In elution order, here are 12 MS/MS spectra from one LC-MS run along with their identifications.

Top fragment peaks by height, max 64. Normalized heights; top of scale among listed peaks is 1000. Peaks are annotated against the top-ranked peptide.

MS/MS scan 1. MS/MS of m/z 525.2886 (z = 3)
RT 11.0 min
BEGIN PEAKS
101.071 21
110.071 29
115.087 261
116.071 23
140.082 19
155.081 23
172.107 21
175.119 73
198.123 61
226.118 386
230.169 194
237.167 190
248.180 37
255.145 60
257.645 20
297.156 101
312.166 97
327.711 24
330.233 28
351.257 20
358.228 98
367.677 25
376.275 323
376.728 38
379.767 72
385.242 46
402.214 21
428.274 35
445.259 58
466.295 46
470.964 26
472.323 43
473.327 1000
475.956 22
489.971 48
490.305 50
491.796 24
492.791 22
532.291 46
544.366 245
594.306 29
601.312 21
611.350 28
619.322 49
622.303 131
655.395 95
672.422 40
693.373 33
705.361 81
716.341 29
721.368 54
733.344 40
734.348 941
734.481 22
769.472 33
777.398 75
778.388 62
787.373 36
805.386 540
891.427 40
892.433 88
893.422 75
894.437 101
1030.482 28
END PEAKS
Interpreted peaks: y(1) 376.28, y(2) 473.33, y(2) 2+ 237.17, y(3) 544.37, y(4) 672.42, y(5) 769.47, y(5) 2+ 385.24, b(1) 358.23, b(2) 445.26, b(3) 532.29, b(4) 619.32, b(5) 734.35, b(6) 805.39, y(4)-NH3 655.40, y(5)-NH3 2+ 376.73, b(4)-H2O 601.31, b(5)-H2O 716.34, b(6)-H2O 787.37, a(1) 330.23, PQ-CO internal 198.12, PQ internal 226.12, APQ internal 297.16, Q immonium 101.07, tag ion 230.17
Proposed sequence: [+229.1629]-QSSSDAPQAPK[+229.1629] - secure, 99%
Theoretical neutral mass: 1572.8513 Da
Residues whose order the peaks leave open: none

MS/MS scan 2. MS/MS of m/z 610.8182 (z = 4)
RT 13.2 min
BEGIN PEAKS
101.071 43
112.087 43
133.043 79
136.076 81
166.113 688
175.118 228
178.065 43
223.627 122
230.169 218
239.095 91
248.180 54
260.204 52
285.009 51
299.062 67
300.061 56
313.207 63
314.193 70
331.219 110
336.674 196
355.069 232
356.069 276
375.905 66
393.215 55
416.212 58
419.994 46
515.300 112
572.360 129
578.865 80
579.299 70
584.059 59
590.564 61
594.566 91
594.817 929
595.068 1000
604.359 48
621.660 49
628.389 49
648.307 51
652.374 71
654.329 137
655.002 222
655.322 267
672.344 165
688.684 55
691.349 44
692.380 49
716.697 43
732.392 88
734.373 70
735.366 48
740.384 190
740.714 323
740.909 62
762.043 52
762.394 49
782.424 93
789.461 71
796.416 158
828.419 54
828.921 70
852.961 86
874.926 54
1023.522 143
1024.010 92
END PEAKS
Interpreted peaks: y(1) 175.12, y(2) 331.22, y(2) 2+ 166.11, y(3) 2+ 223.63, y(5) 672.34, y(5) 2+ 336.67, y(6) 2+ 393.22, y(14) 3+ 655.00, y(15) 3+ 688.68, b(3) 579.30, b(4) 692.38, b(7) 2+ 604.36, b(10) 2+ 828.42, y(2)-H2O 313.21, y(2)-NH3 314.19, y(5)-H2O 654.33, y(5)-NH3 655.32, y(15)-H2O 2+ 1023.52, y(15)-NH3 2+ 1024.01, b(3)-CH4SO 515.30, b(4)-CH4SO 628.39, prec-CH4SO 4+ 594.82, Q immonium 101.07, R-NH3 immonium 112.09, C(cam) immonium 133.04, tag ion 230.17, prec-CH4SO 4+ isotope 595.07, b(10) 2+ isotope 828.92
Proposed sequence: [+229.1629]-M[+15.9949]TTIGTK[+229.1629]C[+57.0215]C[+57.0215]QLPEDRR - secure, 99%
Theoretical neutral mass: 2439.2438 Da
Residues whose order the peaks leave open: G5-K7, C8-Q10, P12-E13

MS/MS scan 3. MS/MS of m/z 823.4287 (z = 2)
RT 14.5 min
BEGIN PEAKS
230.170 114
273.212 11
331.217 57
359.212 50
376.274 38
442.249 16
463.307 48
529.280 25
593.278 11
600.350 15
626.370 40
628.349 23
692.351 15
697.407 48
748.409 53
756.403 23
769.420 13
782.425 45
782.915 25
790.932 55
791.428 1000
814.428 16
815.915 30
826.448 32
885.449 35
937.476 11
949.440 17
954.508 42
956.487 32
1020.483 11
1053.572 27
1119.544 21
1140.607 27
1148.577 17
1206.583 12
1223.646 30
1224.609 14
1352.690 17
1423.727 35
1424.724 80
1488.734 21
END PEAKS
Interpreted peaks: y(1) 376.27, y(2) 463.31, y(3) 626.37, y(4) 697.41, y(5) 826.45, y(6) 954.51, y(7) 1053.57, y(8) 1140.61, b(1) 359.21, b(3) 593.28, b(4) 692.35, b(6) 949.44, b(7) 1020.48, y(6)-NH3 937.48, y(9)-CH4SO 1223.65, b(2)-CH4SO 442.25, b(3)-CH4SO 529.28, b(4)-CH4SO 628.35, b(5)-CH4SO 756.40, b(6)-CH4SO 885.45, b(7)-CH4SO 956.49, b(8)-CH4SO 1119.54, b(9)-CH4SO 1206.58, a(1) 331.22, prec-CH4SO 2+ 791.43, prec-H2O 2+ 814.43, tag ion 230.17
Proposed sequence: [+229.1629]-EM[+15.9949]SVQEAYSK[+229.1629] - secure, 99%
Theoretical neutral mass: 1644.8435 Da
Residues whose order the peaks leave open: none

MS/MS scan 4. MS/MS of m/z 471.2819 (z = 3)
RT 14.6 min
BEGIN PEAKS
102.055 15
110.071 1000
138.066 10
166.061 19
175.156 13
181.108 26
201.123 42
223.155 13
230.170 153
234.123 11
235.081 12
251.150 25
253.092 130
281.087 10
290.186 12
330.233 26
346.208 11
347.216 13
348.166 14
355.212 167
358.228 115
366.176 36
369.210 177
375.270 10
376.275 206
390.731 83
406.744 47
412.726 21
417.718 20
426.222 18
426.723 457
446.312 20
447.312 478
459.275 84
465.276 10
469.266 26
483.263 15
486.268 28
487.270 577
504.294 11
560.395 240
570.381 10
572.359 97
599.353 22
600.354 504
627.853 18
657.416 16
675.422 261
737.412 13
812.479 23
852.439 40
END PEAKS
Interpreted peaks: y(1) 376.28, y(2) 447.31, y(3) 560.40, y(4) 675.42, y(5) 812.48, y(5) 2+ 406.74, b(1) 358.23, b(2) 487.27, b(3) 600.35, b(4) 737.41, b(4) 2+ 369.21, b(5) 852.44, b(5) 2+ 426.72, b(6) 2+ 483.26, y(4)-H2O 657.42, b(5)-H2O 2+ 417.72, a(1) 330.23, a(2) 459.28, a(3) 572.36, prec-H2O 3+ 465.28, LH-CO internal 223.16, LH internal 251.15, HD internal 253.09, LHD internal 366.18, E immonium 102.06, H immonium 110.07, tag ion 230.17
Proposed sequence: [+229.1629]-QELHDIAK[+229.1629] - secure, 99%
Theoretical neutral mass: 1410.8237 Da
Residues whose order the peaks leave open: none

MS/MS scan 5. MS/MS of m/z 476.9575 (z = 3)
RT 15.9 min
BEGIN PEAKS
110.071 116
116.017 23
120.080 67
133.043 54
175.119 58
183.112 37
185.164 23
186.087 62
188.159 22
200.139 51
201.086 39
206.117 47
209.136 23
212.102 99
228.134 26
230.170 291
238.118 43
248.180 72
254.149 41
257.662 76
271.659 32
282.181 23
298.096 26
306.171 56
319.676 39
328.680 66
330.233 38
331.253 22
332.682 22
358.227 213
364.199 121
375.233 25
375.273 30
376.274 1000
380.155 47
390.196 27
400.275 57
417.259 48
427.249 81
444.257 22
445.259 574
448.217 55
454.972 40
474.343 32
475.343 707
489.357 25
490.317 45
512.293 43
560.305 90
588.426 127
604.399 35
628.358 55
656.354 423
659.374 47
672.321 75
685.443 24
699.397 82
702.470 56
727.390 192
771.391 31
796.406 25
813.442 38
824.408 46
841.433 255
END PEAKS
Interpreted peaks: y(1) 376.27, y(2) 475.34, y(3) 588.43, y(4) 702.47, b(1) 358.23, b(2) 445.26, b(4) 656.35, b(5) 727.39, b(6) 841.43, y(4)-NH3 685.44, b(2)-H2O 427.25, b(6)-NH3 824.41, a(1) 330.23, a(4) 628.36, a(5) 699.40, a(6) 813.44, NA internal 186.09, NL-CO internal 200.14, PN internal 212.10, NL internal 228.13, tag ion 230.17
Proposed sequence: [+229.1629]-QSPNANLVK[+229.1629] - secure, 99%
Theoretical neutral mass: 1427.8502 Da
Residues whose order the peaks leave open: P3-N4
Apparently also in the isolation window: [+229.1629]-AVC[+57.0215]VVC[+57.0215]HLSR (3+), giving y(1) 175.12, y(3) 375.23, b(2) 400.28, y(4) 512.29, b(3) 560.31, b(4) 659.37, y(5) 672.32, y(6) 771.39

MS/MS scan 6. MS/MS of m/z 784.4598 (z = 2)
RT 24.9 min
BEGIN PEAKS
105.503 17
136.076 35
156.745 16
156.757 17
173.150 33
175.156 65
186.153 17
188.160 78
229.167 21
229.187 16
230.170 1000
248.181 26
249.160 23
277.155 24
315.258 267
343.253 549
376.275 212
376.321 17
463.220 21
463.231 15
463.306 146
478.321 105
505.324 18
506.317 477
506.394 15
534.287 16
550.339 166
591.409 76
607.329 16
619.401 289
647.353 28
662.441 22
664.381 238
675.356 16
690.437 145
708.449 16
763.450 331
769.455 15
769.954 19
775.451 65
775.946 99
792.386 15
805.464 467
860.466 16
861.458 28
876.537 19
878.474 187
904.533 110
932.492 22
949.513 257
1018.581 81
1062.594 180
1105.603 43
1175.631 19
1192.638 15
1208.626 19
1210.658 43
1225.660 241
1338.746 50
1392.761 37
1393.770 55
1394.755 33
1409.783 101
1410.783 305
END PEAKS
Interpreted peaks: y(1) 376.28, y(2) 463.31, y(3) 550.34, y(4) 664.38, y(5) 763.45, y(6) 878.47, y(7) 949.51, y(8) 1062.59, y(9) 1225.66, b(1) 343.25, b(2) 506.32, b(3) 619.40, b(4) 690.44, b(5) 805.46, b(6) 904.53, b(7) 1018.58, b(8) 1105.60, b(9) 1192.64, y(4)-NH3 647.35, y(6)-H2O 860.47, y(7)-NH3 932.49, y(9)-NH3 1208.63, a(1) 315.26, a(2) 478.32, a(3) 591.41, a(4) 662.44, a(6) 876.54, prec-H2O 2+ 775.45, prec-NH3 2+ 775.95, YL-CO internal 249.16, YL internal 277.16, YLAD internal 463.22, Y immonium 136.08, tag ion 230.17
Proposed sequence: [+229.1629]-LYLADVNSSK[+229.1629] - secure, 99%
Theoretical neutral mass: 1566.9023 Da
Residues whose order the peaks leave open: none

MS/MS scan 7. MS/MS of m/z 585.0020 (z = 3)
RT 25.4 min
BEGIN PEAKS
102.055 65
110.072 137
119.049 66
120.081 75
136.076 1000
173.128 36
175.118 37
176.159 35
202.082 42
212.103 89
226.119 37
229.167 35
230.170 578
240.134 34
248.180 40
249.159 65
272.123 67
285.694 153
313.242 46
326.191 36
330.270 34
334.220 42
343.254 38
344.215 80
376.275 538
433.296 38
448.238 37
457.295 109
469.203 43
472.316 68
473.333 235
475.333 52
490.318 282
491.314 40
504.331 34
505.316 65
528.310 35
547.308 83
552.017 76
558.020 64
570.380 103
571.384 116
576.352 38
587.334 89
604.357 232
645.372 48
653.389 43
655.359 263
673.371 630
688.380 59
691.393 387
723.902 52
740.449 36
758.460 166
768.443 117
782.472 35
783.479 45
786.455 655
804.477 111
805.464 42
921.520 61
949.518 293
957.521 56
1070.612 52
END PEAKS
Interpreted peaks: y(1) 376.28, y(2) 490.32, y(3) 604.36, y(4) 691.39, y(5) 804.48, b(1) 344.22, b(2) 457.30, b(4) 673.37, b(5) 786.46, b(6) 949.52, y(3)-NH3 587.33, b(4)-H2O 655.36, b(5)-H2O 768.44, a(4) 645.37, a(5) 758.46, a(6) 921.52, SN internal 202.08, E immonium 102.06, Y immonium 136.08, tag ion 230.17
Proposed sequence: [+229.1629]-NLESLYLSNNK[+229.1629] - secure, 99%
Theoretical neutral mass: 1751.9823 Da
Residues whose order the peaks leave open: E3-S4

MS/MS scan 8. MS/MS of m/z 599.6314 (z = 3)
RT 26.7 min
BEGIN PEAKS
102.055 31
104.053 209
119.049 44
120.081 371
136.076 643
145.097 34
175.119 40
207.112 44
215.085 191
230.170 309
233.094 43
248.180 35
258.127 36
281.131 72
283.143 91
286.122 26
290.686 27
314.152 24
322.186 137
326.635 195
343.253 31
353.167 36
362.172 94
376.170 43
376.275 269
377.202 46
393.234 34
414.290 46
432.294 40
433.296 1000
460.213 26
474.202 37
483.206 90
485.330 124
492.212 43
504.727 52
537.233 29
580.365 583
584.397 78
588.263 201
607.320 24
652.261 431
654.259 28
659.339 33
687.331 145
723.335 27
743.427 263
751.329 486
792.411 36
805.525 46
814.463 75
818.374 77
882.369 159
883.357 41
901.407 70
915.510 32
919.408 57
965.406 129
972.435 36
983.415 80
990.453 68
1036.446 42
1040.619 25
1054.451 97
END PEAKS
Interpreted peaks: y(1) 376.28, y(2) 433.30, y(3) 580.37, y(3) 2+ 290.69, y(4) 743.43, y(5) 814.46, y(6) 915.51, b(1) 377.20, b(2) 537.23, b(3) 652.26, b(4) 751.33, b(5) 882.37, b(6) 983.42, b(7) 1054.45, b(3)-CH4SO 588.26, b(4)-CH4SO 687.33, b(5)-CH4SO 818.37, b(6)-H2O 965.41, b(7)-CH4SO 990.45, b(7)-H2O 1036.45, a(4) 723.34, MT-H2O internal 215.09, MT internal 233.09, M immonium 104.05, F immonium 120.08, Y immonium 136.08, tag ion 230.17
Proposed sequence: [+229.1629]-M[+15.9949]C[+57.0215]DVMTAYFGK[+229.1629] - secure, 99%
Theoretical neutral mass: 1795.8713 Da
Residues whose order the peaks leave open: none

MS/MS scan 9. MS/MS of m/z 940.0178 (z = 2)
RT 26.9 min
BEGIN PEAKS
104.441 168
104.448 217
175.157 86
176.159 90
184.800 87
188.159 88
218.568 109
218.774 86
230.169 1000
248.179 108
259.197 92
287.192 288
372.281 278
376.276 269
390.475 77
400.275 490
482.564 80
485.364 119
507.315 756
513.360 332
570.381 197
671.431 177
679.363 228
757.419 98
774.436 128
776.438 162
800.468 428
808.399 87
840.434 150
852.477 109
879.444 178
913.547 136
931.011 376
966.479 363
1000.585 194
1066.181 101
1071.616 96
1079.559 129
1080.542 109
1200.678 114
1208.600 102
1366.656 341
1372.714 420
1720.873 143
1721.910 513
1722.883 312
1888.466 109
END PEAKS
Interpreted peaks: y(1) 376.28, y(2) 507.32, y(4) 679.36, y(5) 808.40, y(6) 879.44, y(7) 966.48, y(8) 1079.56, y(9) 1208.60, y(11) 1366.66, b(1) 287.19, b(2) 400.28, b(3) 513.36, b(4) 570.38, b(5) 671.43, b(6) 800.47, b(7) 913.55, b(8) 1000.59, b(9) 1071.62, b(10) 1200.68, b(12) 1372.71, a(1) 259.20, a(2) 372.28, a(3) 485.36, prec-H2O 2+ 931.01, tag ion 230.17
Proposed sequence: [+229.1629]-GLLGTEISAEGDMK[+229.1629] - secure, 99%
Theoretical neutral mass: 1878.0174 Da
Residues whose order the peaks leave open: G11-D12

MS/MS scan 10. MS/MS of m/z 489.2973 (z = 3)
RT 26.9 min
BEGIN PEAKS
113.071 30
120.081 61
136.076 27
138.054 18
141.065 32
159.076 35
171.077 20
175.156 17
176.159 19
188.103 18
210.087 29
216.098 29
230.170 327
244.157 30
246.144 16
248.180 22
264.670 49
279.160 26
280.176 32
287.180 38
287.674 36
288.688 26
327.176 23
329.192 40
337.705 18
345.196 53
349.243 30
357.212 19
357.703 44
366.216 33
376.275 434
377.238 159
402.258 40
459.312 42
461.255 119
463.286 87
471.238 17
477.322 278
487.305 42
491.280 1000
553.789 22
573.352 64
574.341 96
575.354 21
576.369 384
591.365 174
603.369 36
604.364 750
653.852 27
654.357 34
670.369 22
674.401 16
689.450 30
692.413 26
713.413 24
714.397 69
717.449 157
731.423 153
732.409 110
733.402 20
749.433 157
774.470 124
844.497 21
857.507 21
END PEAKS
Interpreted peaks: y(1) 376.28, y(2) 477.32, y(3) 591.37, y(4) 692.41, y(5) 749.43, b(1) 377.24, b(2) 491.28, b(3) 604.36, b(4) 717.45, b(5) 774.47, y(2)-H2O 459.31, y(3)-H2O 573.35, y(3)-NH3 574.34, y(3)-H2O 2+ 287.18, y(3)-NH3 2+ 287.67, y(4)-H2O 674.40, y(4)-H2O 2+ 337.71, y(5)-H2O 731.42, y(5)-NH3 732.41, y(5)-H2O 2+ 366.22, b(6)-H2O 857.51, a(1) 349.24, a(2) 463.29, a(3) 576.37, a(4) 689.45, GT-H2O internal 141.07, GT internal 159.08, TN-CO internal 188.10, TN internal 216.10, F immonium 120.08, tag ion 230.17
Proposed sequence: [+229.1629]-FNILGTNTK[+229.1629] - secure, 99%
Theoretical neutral mass: 1464.8706 Da
Residues whose order the peaks leave open: none

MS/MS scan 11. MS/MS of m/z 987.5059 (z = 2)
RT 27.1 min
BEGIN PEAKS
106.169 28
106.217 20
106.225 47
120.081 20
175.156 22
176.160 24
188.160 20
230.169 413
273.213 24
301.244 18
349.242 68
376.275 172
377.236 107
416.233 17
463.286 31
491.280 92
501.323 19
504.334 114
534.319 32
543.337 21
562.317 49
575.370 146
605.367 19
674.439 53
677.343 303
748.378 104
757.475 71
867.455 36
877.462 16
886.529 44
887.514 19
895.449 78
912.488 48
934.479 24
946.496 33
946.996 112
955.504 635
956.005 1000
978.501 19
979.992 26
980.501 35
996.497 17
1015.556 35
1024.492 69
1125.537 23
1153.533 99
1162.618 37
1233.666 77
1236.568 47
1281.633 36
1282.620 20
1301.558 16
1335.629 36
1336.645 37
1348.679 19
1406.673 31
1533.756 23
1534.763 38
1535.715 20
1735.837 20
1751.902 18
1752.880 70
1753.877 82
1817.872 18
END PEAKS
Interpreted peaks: y(1) 376.28, y(2) 504.33, y(3) 575.37, y(4) 674.44, b(1) 377.24, b(2) 491.28, b(3) 562.32, b(4) 677.34, b(5) 748.38, b(6) 895.45, b(7) 1024.49, b(8) 1153.53, y(5)-CH4SO 757.48, y(7)-CH4SO 1015.56, y(9)-CH4SO 1233.67, b(9)-CH4SO 1236.57, b(10)-CH4SO 1335.63, b(11)-CH4SO 1406.67, a(1) 349.24, a(2) 463.29, a(3) 534.32, a(6) 867.46, a(7) 996.50, a(8) 1125.54, prec-CH4SO 2+ 955.50, prec-H2O 2+ 978.50, F immonium 120.08, tag ion 230.17, prec-CH4SO 2+ isotope 956.01
Proposed sequence: [+229.1629]-FNADAFEEM[+15.9949]VAQK[+229.1629] - secure, 99%
Theoretical neutral mass: 1972.9970 Da
Residues whose order the peaks leave open: none

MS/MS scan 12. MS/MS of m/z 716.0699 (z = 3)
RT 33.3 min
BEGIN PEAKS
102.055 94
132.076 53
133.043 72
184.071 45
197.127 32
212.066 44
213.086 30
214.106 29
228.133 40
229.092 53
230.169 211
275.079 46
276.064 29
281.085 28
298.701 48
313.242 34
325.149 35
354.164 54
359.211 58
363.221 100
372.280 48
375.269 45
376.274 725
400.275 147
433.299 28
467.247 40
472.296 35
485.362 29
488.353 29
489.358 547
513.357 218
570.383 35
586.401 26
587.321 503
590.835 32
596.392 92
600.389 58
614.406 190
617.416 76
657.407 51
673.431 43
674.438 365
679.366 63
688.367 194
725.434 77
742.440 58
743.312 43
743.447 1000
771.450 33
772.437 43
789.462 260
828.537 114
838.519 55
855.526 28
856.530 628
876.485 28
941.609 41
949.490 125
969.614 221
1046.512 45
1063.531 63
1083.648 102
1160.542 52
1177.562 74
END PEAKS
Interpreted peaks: y(1) 376.27, y(2) 489.36, y(3) 617.42, y(4) 674.44, y(5) 789.46, y(6) 949.49, y(7) 1063.53, b(2) 400.28, b(3) 513.36, b(4) 614.41, b(5) 743.45, b(6) 856.53, b(7) 969.61, b(8) 1083.65, y(3)-NH3 600.39, y(4)-NH3 657.41, y(5)-H2O 771.45, y(5)-NH3 772.44, y(7)-NH3 1046.51, y(8)-NH3 1160.54, b(4)-H2O 596.39, b(5)-H2O 725.43, b(6)-H2O 838.52, a(2) 372.28, a(3) 485.36, a(6) 828.54, LN internal 228.13, NN internal 229.09, NC[+57.0215] internal 275.08, C[+57.0215]D internal 276.06, E immonium 102.06, C(cam) immonium 133.04, tag ion 230.17
Proposed sequence: [+229.1629]-GLLTELLNNC[+57.0215]DGQLK[+229.1629] - secure, 99%
Theoretical neutral mass: 2145.1869 Da
Residues whose order the peaks leave open: G1-L2

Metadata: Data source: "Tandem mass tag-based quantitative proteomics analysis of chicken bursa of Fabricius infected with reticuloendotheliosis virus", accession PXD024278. Sample organism: Gallus gallus. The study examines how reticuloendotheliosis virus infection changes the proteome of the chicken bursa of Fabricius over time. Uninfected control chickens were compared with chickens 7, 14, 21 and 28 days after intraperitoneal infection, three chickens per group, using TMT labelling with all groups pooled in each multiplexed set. Experimental condition: strain: specific-pathogen-free chicken; material: bursa of Fabricius; fraction: 8. Protease used: trypsin. MS2 spectra: HCD, acquired on Q Exactive Plus.